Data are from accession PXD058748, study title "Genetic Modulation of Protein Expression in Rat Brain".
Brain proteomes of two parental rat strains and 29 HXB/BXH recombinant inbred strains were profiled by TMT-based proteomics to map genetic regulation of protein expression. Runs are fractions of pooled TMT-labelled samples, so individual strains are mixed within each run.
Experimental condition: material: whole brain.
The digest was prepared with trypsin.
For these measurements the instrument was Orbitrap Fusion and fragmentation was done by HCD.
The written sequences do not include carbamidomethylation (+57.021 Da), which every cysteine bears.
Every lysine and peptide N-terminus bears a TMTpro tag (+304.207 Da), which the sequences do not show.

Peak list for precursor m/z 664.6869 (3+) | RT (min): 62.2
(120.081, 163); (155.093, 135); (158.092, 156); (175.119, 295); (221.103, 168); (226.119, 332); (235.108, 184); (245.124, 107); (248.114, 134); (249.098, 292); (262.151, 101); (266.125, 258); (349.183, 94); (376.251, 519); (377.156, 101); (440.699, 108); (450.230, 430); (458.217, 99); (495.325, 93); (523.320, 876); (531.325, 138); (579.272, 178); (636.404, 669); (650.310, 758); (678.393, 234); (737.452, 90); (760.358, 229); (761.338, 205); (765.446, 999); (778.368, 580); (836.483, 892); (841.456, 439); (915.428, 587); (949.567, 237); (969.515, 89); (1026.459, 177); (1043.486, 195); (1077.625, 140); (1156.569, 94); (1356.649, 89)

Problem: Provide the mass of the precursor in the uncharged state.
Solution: 1991.039 Da, the result of (m/z minus 1.00728) times 3.

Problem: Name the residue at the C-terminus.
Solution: R, arginine.

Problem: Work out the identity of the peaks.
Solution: immonium F 120.08, y1-NH3 158.09, y1 175.12, y2-NH3 245.12, y2 262.15, internal-QH 266.13, y3 349.18, b1 376.25, y4 450.23, y8++ 458.22, a2 495.33, b2 523.32, y5 579.27, b3 636.40, y6 650.31, a4 737.45, y7-H2O 760.36, y7-NH3 761.34, b4 765.45, y7 778.37, b5 836.48, y8 915.43, b6 949.57, y9-NH3 1026.46, y9 1043.49, b7 1077.63, y10 1156.57, y12 1356.65

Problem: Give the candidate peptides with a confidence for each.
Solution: AFLEALQHQAETSSR
Estimated confidence: confident

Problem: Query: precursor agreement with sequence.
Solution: Compared with the calculated m/z (664.6872), the error amounts to -0.4 ppm.